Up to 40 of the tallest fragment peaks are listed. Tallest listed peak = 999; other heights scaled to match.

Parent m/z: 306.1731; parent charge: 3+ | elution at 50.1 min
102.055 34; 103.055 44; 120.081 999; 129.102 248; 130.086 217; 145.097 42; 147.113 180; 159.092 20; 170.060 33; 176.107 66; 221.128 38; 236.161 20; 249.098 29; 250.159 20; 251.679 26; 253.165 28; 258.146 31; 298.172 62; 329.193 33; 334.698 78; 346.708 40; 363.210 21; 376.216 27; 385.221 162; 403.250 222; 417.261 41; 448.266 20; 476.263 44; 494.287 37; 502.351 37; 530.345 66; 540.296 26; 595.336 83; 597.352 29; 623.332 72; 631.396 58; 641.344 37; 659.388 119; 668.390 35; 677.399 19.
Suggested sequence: FTARFFK (99%)
Calculated monoisotopic mass: 915.4967 Da; Intensity explained: 66%; Bond coverage: 6 of 6; Precursor neutral mass: 915.497 Da; Stretches of unproven order: none
Annotation:
102.055 34 = ?; 103.055 44 = ?; 120.081 999 = imm(F); 129.102 248 = y1-H2O+; 130.086 217 = y1-NH3+; 145.097 42 = ?; 147.113 180 = y1+; 159.092 20 = ?; 170.060 33 = ?; 176.107 66 = ?; 221.128 38 = y3++; 236.161 20 = ?; 249.098 29 = ?; 250.159 20 = ?; 251.679 26 = ?; 253.165 28 = ?; 258.146 31 = ?; 298.172 62 = ?; 329.193 33 = int TAR; 334.698 78 = y5++; 346.708 40 = ?; 363.210 21 = ?; 376.216 27 = y6-H2O++; 385.221 162 = y6++; 403.250 222 = ?; 417.261 41 = ?; 448.266 20 = a4+; 476.263 44 = b4+; 494.287 37 = ?; 502.351 37 = ?; 530.345 66 = ?; 540.296 26 = ?; 595.336 83 = a5+; 597.352 29 = y4+; 623.332 72 = b5+; 631.396 58 = ?; 641.344 37 = ?; 659.388 119 = ?; 668.390 35 = y5+; 677.399 19 = ?.

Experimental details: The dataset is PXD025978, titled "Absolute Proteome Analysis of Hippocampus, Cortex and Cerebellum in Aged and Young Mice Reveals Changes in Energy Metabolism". Sample: Mus musculus. Sample conditions: strain: C57BL/10J; extract: SDS lysate, MED FASP LysC and trypsin digest. Proteins were digested with trypsin. Acquisition: HCD on Q Exactive HF.